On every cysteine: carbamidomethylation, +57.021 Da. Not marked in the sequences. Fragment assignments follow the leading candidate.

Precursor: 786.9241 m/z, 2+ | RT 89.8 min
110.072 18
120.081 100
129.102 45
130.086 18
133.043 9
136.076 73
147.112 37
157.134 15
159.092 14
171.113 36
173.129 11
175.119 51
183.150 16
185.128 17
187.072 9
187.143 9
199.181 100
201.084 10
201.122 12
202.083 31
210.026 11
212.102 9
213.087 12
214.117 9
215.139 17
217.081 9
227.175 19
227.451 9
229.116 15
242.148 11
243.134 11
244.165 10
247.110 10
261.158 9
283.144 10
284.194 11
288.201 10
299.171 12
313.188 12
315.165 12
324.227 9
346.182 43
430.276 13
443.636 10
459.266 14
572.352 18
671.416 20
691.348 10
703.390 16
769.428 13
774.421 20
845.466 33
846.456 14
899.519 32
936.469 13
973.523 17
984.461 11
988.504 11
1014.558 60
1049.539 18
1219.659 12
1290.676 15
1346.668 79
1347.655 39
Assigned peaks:
| m/z | ion |
|---|---|
| 175.119 | y1 |
| 199.181 | a2 |
| 227.175 | b2 |
| 284.194 | ILG internal |
| 315.165 | ISN internal |
| 346.182 | y4 |
| 459.266 | y5 |
| 572.352 | y6 |
| 671.416 | y7 |
| 769.428 | y8-NH3 |
| 899.519 | y9 |
| 984.461 | b9-NH3 |
| 1014.558 | y10 |
| 1346.668 | y13 |
Putative IDs:
* LISNMDIDVILGGGR (prob. 99%)
Theoretical neutral mass: 1571.8341 Da
Mass error: -0.3 ppm
Intensity explained: 34%
Bonds covered: 8 of 14
Cleavage: one end was not made by the enzyme
Order not fixed by the main ion series: S3-M5, I7-D8

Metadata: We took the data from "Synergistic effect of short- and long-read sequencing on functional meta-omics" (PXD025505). Conditions of this sample: organism: human gut metagenome; material: feces; clinical group: healthy; extract: protein fraction from sequential DNA/RNA/protein extraction, in-gel tryptic digest. Proteins were proteolysed with trypsin. Mass spectrometer: Q Exactive HF.